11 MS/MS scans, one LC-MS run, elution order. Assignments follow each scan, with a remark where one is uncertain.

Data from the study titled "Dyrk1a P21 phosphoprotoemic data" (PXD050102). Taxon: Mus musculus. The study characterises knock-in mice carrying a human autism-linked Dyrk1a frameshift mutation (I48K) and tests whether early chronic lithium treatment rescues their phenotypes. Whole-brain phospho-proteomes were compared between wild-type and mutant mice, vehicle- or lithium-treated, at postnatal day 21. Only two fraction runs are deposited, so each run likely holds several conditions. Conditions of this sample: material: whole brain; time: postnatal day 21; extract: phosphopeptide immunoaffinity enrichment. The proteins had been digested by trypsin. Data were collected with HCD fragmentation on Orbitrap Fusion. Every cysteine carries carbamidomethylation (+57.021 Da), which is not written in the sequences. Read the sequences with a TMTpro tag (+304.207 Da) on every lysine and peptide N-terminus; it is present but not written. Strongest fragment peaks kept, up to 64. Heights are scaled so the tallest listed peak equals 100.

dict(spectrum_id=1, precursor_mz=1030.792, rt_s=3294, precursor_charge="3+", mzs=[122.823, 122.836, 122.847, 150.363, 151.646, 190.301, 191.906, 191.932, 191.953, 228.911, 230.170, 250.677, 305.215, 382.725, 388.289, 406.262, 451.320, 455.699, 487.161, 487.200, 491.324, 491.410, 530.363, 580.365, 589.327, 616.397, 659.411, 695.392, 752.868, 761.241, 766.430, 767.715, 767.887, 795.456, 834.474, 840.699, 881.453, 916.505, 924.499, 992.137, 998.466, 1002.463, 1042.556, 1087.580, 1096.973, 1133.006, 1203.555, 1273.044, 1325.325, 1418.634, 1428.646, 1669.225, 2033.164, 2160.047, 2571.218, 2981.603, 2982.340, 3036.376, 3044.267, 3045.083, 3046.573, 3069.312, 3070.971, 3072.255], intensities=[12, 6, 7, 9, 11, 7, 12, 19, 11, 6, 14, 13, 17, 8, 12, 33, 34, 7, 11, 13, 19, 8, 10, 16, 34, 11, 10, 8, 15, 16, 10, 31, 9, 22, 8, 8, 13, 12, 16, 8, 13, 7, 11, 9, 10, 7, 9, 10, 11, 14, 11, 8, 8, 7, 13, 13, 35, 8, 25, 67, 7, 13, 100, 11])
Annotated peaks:
- 451.32: y1+ +K
- 580.37: y2+ +E
- 695.39: y3+ +D
- 766.43: y4+ +A
- 881.45: y5+ +D
- 1002.46: y12++
- 589.33: b3-H3PO4+
- 305.22: cleaved tag
Leading candidate: SNT(ph)PMGDKDDDDDDDADEK
Assignment confidence: 80%
Other candidates: S(ph)NTPMGDKDDDDDDDADEK [10%]
The doubt is over which residue is modified.

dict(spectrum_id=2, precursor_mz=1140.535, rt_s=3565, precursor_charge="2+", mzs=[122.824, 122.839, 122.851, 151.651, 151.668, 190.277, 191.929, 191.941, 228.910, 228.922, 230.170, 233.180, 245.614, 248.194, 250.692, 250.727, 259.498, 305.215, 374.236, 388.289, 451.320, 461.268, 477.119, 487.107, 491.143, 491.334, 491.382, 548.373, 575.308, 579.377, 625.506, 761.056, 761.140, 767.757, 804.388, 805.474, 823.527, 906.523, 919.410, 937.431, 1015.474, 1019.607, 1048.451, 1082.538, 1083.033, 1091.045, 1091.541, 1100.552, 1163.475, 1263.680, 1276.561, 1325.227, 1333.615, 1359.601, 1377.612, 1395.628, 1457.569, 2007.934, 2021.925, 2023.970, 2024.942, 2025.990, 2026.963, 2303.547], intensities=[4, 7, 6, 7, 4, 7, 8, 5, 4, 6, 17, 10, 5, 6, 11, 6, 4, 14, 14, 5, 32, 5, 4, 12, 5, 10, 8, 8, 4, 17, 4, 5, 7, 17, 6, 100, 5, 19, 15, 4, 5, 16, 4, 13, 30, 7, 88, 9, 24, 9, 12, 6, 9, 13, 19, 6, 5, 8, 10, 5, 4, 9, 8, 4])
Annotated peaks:
- 451.32: y1+ +K
- 579.38: y2+ +Q
- 805.47: y4+ +PE
- 906.52: y5+ +T
- 1019.61: y6+ +L
- 1263.68: y8+ +ED
- 804.39: y11++ +NDD
- 461.27: b2-H3PO4+
- 575.31: b3-H3PO4+
- 919.41: b6-H3PO4+
- 1048.45: b7-H3PO4+
- 1163.48: b8-H3PO4+
- 1276.56: b9-H3PO4+
- 1377.61: b10-H3PO4+
- 1457.57: b10-H2O+
- 1091.54: prec-H3PO4++
- 305.22: cleaved tag
Leading candidate: S(ph)SNNDDEDLTPEQK
Assignment confidence: 90%
Other candidates: SS(ph)NNDDEDLTPEQK [5%]
The doubt is over which residue is modified.

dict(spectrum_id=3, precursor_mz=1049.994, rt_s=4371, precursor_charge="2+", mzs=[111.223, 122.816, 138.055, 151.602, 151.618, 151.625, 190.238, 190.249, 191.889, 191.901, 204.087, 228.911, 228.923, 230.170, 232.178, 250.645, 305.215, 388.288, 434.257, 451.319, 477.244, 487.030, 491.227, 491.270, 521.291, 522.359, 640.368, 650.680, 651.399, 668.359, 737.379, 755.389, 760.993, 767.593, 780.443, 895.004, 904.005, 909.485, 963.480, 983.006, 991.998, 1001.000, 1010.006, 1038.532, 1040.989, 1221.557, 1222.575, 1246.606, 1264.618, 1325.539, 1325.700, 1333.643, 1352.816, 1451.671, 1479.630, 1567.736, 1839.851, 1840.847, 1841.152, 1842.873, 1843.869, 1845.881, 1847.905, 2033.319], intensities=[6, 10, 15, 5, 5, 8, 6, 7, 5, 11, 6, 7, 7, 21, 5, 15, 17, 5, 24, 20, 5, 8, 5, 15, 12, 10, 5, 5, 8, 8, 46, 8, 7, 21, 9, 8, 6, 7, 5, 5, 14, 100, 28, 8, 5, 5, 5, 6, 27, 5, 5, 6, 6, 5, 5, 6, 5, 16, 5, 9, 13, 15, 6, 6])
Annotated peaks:
- 451.32: y1+ +K
- 522.36: y2+ +A
- 651.40: y3+ +E
- 780.44: y4+ +E
- 909.49: y5+ +E
- 1038.53: y6+ +E
- 1264.62: y8+ +PE
- 434.26: b1+ +E
- 521.29: b2+ +S
- 668.36: b3+ +F
- 1246.61: y8-H2O+
- 1333.64: y9-H3PO4+
- 1567.74: y11-H3PO4+
- 737.38: b4-H3PO4+
- 963.48: b6-H3PO4+
- 1221.56: b8-H3PO4+
- 1479.63: b10-H3PO4+
- 640.37: a3+
- 1001.00: prec-H3PO4++
- 1040.99: prec-H2O++
- 305.22: cleaved tag
Leading candidate: ESFS(ph)PEEEEEAK
Assignment confidence: 99%
Other candidates: none

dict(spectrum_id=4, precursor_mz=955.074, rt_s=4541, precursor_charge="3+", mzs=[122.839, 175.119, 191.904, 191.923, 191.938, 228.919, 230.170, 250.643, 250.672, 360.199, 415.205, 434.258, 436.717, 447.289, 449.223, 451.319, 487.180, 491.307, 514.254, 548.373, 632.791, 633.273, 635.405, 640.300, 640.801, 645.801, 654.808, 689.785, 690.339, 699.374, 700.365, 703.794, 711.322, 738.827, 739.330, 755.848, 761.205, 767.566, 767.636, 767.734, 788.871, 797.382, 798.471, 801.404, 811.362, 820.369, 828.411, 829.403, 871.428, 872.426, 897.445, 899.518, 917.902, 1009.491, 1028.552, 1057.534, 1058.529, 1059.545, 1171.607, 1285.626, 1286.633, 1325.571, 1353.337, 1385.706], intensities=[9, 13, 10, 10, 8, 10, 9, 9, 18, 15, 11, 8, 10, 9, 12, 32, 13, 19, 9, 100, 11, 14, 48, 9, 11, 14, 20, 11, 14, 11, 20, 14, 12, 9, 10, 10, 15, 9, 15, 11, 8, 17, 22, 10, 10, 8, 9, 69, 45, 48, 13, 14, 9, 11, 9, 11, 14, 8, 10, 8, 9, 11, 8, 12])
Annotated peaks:
- 451.32: y1+ +K
- 548.37: y2+ +P
- 635.41: y3+ +S
- 798.47: y4+ +Y
- 899.52: y5+ +T
- 1028.55: y6+ +E
- 434.26: b1+ +E
- 700.37: b3+ +HE
- 829.40: b4+ +E
- 415.21: b4++
- 514.25: b6++ +PT
- 1009.49: b6-H2O+
- 703.79: b9-H3PO4++
- 801.40: a4+
Leading candidate: EHEEPTT(ph)S(ph)EMAEETYSPK
Assignment confidence: 75%
Other candidates: EHEEPT(ph)TS(ph)EMAEETYSPK [10%]
The doubt is over which residue is modified.

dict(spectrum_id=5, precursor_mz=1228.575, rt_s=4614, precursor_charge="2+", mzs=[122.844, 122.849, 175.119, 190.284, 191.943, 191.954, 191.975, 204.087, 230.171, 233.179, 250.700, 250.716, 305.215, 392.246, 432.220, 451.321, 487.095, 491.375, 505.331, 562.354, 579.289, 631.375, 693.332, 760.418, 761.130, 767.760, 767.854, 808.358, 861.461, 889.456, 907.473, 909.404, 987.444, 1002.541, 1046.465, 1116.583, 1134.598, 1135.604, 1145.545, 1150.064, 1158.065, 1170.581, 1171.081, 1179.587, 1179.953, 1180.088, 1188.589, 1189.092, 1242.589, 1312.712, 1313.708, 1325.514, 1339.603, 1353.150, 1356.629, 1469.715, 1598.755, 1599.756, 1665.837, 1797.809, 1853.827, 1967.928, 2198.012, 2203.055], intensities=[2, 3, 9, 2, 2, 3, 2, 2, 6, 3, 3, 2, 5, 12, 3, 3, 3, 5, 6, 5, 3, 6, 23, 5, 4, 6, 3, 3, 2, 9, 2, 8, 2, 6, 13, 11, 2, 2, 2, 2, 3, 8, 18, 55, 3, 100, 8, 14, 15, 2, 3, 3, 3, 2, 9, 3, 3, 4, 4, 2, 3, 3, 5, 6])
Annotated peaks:
- 175.12: y1+ +R
- 432.22: y3+ +QE
- 579.29: y4+ +F
- 693.33: y5+ +N
- 808.36: y6+ +D
- 909.40: y7+ +T
- 1046.47: y8+ +H
- 1145.55: y9+ +V
- 1242.59: y10+ +P
- 1356.63: y11+ +N
- 1469.72: y12+ +I
- 1598.76: y13+ +E
- 392.25: b1+ +S
- 505.33: b2+ +L
- 562.35: b3+ +G
- 987.44: b6+ +S(ph)EE
- 1339.60: y11-NH3+
- 1853.83: y16-H3PO4+
- 631.38: b4-H3PO4+
- 760.42: b5-H3PO4+
- 889.46: b6-H3PO4+
- 1002.54: b7-H3PO4+
- 1116.58: b8-H3PO4+
- 1312.71: b10-H3PO4+
- 1665.84: b13-H3PO4+
- 1179.59: prec-H3PO4++
- 305.22: cleaved tag
- 1180.09: prec-H3PO4++ iso1
- 1313.71: b10-H3PO4+ iso1
- 1599.76: y13+ iso1
Leading candidate: SLGS(ph)EEINPVHTDNFQER
Assignment confidence: 99%
Other candidates: none

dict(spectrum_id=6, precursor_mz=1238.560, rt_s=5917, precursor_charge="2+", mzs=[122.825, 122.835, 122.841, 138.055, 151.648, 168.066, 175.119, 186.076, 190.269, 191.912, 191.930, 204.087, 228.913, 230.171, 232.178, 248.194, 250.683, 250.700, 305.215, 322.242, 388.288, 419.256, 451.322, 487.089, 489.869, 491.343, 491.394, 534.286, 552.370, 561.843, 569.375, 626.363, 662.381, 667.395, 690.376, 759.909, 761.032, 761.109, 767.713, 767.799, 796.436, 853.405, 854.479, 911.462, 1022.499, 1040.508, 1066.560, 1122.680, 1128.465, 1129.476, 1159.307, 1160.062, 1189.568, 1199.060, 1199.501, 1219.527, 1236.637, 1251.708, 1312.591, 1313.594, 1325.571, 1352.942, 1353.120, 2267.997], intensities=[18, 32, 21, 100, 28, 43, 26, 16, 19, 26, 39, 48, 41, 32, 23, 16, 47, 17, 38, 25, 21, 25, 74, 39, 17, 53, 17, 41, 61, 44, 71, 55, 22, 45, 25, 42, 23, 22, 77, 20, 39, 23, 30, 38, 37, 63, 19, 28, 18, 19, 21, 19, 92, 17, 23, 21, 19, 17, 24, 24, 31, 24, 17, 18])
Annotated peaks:
- 175.12: y1+ +R
- 569.38: y5+
- 853.41: b5+
- 1128.47: b7+ +CD
- 1199.50: b8+ +A
- 1312.59: b9+ +L
- 854.48: y8-H3PO4+
- 1066.56: y10-H3PO4+
- 1189.57: prec-H3PO4++
- 305.22: cleaved tag
- 1129.48: b7+ iso1
- 1313.59: b9+ iso1
Leading candidate: SSVCDCDALPDSES(ph)PLLAR
Assignment confidence: 75%
Other candidates: SSVCDCDALPDS(ph)ESPLLAR [10%]
The doubt is over which residue is modified.

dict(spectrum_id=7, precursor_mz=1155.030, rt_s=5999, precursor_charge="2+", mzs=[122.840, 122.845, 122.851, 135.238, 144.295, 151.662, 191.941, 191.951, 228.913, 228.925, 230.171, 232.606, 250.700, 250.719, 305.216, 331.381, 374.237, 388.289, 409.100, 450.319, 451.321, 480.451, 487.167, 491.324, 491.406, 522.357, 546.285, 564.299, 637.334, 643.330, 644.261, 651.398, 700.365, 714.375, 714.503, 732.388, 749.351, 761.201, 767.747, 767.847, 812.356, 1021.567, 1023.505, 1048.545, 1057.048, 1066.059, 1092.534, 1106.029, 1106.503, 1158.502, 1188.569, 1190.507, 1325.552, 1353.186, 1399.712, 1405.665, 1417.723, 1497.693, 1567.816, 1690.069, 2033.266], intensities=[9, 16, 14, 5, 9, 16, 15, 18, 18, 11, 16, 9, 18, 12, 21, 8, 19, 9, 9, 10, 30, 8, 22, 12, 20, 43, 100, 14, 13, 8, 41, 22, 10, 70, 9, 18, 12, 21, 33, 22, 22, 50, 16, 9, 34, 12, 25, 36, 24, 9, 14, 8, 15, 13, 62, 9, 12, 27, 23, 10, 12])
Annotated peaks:
- 451.32: y1+ +K
- 522.36: y2+ +A
- 651.40: y3+ +E
- 1021.57: y6+ +PSW
- 1188.57: y7+ +S(ph)
- 1497.69: y10+ +PPD
- 749.35: y10++
- 644.26: b3+ +S(ph)GD
- 812.36: b5+ +PA
- 1399.71: y10-H3PO4+
- 700.37: y10-H3PO4++
- 1567.82: y12-H3PO4+
- 546.29: b3-H3PO4+
- 643.33: b4-H3PO4+
- 714.38: b5-H3PO4+
- 1023.51: b8-H3PO4+
- 1190.51: b9-H3PO4+
- 1106.03: prec-H3PO4++
- 305.22: cleaved tag
Leading candidate: S(ph)GDPAPPDS(ph)PSWEAK
Assignment confidence: 99%
Other candidates: none

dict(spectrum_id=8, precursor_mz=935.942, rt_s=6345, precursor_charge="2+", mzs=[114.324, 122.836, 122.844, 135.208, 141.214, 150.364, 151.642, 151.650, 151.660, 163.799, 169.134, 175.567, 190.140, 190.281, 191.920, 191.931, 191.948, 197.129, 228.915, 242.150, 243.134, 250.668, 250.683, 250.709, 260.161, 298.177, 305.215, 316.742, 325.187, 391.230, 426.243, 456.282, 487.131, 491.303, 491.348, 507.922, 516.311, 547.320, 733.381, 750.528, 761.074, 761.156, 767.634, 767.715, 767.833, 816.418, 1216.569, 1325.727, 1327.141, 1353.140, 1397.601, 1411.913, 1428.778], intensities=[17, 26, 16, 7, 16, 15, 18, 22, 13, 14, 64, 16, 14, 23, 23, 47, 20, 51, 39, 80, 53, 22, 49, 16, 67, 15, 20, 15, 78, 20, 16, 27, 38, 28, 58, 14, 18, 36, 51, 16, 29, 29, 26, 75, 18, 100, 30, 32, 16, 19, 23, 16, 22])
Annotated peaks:
- 260.16: y2+ +QL
- 456.28: y4+ +PV
- 547.32: b2+ +NQ
- 733.38: b4+ +GE
- 242.15: y2-H2O+
- 243.13: y2-NH3+
- 816.42: b5-H3PO4+
- 1216.57: b9-H3PO4+
- 1397.60: b10-H2O+
- 298.18: int. TPV
- 325.19: int. PVQ
- 305.22: cleaved tag
Leading candidate: NQGET(ph)PTSDTPVQL
Assignment confidence: 75%
Other candidates: NQGETPTSDT(ph)PVQL [5%]; NQGETPTS(ph)DTPVQL [5%]
The doubt is over which residue is modified.

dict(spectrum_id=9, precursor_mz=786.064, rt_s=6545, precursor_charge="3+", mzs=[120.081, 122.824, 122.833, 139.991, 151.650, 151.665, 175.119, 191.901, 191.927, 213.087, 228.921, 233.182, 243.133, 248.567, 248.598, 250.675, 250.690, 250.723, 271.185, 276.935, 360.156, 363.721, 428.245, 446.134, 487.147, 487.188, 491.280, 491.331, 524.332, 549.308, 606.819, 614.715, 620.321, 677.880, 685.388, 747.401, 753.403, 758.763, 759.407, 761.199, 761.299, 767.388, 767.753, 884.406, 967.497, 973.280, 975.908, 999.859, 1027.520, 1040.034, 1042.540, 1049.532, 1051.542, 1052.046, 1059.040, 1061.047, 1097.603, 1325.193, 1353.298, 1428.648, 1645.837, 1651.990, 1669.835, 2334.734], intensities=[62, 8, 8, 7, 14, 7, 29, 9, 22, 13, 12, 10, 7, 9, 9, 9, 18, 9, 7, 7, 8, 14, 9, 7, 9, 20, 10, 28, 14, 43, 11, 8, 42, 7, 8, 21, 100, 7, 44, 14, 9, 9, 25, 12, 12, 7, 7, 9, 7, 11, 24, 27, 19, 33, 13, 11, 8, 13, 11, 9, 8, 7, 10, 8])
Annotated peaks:
- 175.12: y1+ +R
- 271.19: y4++ +PLR
- 363.72: y6++ +NA
- 428.25: y7++ +E
- 1097.60: y9+ +IE
- 549.31: y9++
- 606.82: y10++ +D
- 524.33: y4-NH3+
- 967.50: y8-NH3+
- 884.41: b5-H2O+
- 1042.54: b16-H3PO4++
- 753.40: prec-H3PO4+++
Leading candidate: S(ph)SLETLEDIEENAPLRR
Assignment confidence: 65%
Other candidates: SS(ph)LETLEDIEENAPLRR [20%]
The doubt is over which residue is modified.

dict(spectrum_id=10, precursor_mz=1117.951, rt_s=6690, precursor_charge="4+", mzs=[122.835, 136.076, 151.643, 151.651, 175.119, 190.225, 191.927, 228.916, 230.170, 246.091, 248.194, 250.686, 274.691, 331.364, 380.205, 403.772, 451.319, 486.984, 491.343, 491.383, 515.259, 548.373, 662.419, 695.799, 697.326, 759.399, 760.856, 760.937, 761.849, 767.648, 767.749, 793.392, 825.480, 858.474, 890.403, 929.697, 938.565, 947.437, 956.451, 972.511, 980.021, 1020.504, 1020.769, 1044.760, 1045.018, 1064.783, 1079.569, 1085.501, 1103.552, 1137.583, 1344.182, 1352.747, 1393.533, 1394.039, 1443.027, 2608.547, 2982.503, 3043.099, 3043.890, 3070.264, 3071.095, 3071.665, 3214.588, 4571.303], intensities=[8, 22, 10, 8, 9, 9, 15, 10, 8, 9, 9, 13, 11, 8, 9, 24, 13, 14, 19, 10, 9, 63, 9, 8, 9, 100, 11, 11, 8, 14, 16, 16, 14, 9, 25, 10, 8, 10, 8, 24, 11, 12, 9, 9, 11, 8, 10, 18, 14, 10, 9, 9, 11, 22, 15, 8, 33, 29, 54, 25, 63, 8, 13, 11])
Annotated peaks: nothing assigned
Leading candidate: unassigned

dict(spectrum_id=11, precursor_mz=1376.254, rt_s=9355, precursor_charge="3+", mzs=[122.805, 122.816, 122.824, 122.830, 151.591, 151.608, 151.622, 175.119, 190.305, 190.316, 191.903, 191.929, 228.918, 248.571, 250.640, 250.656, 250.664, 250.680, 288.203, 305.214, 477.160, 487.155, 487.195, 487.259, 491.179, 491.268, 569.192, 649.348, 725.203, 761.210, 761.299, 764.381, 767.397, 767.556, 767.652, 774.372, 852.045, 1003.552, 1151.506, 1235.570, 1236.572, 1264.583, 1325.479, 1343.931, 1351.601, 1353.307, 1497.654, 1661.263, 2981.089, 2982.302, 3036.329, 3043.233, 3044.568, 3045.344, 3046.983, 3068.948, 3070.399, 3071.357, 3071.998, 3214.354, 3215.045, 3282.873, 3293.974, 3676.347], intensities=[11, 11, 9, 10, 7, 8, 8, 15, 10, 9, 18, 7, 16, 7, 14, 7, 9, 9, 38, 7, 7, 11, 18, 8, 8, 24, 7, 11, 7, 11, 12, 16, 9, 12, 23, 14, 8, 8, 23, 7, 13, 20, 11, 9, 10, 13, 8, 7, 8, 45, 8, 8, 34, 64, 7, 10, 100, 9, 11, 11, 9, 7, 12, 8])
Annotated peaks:
- 175.12: y1+ +R
- 288.20: y2+ +L
- 774.37: y6+
- 1235.57: y10+
- 1497.65: y12+ +FD
- 649.35: b3+ +SQE
- 764.38: b4+ +D
- 1151.51: b7+ +EEE
- 1264.58: b8+ +I
- 1351.60: b9+ +S
- 305.21: cleaved tag
Leading candidate: SQEDEEEISTS(ph)PGVS(ph)EFVSGAFDTCSLNQEDLR
Assignment confidence: 30%
Other candidates: SQEDEEEISTS(ph)PGVSEFVS(ph)GAFDTCSLNQEDLR [25%]; SQEDEEEIST(ph)S(ph)PGVSEFVSGAFDTCSLNQEDLR [15%]; SQEDEEEISTSPGVS(ph)EFVS(ph)GAFDTCSLNQEDLR [5%]
The doubt is over which residue is modified.